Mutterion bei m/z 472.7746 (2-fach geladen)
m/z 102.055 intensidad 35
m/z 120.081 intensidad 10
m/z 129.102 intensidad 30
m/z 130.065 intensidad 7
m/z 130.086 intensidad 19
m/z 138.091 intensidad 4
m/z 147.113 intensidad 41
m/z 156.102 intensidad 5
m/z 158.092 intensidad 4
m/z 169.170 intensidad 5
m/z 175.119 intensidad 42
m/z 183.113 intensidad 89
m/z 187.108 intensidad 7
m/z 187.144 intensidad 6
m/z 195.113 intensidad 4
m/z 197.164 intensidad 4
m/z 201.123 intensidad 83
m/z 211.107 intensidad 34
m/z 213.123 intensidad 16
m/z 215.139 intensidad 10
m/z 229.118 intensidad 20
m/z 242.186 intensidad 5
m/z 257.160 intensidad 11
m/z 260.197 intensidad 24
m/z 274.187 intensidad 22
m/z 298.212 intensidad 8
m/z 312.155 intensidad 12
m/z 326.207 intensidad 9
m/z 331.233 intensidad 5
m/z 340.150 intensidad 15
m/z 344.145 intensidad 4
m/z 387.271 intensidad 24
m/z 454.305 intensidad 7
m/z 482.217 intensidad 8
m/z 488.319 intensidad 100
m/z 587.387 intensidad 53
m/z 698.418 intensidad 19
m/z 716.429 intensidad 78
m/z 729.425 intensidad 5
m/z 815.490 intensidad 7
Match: EVEVTLVR
Probability: 99%
Alternatives: n/a
Formula: C41H73N11O14
Error: +0.8 ppm
Matched intensity: 63%
Backbone bonds with an ion: 7 of 7
Protein: Msx2-interacting protein (SPEN, Q96T58)
Protein positions: 2320-2327
Taxon: Homo sapiens
Measured neutral mass: 943.535 Da
Order not fixed by the main ion series: none
Peak annotations:
102.055 a1
158.092 y1-NH3
175.119 y1
187.144 internal-TL-CO
201.123 a2
211.107 b2-H2O
215.139 internal-TL
229.118 b2
257.160 y2-NH3
274.187 y2
340.150 b3-H2O
387.271 y3
488.319 y4
587.387 y5
698.418 y6-H2O
716.429 y6
815.490 y7

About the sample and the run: Sample species: Homo sapiens. Recorded for this sample: strain: VCaP; material: prostate cancer cell line. Digestion was done with trypsin. Precursors were fragmented using HCD; instrument: Q Exactive Plus.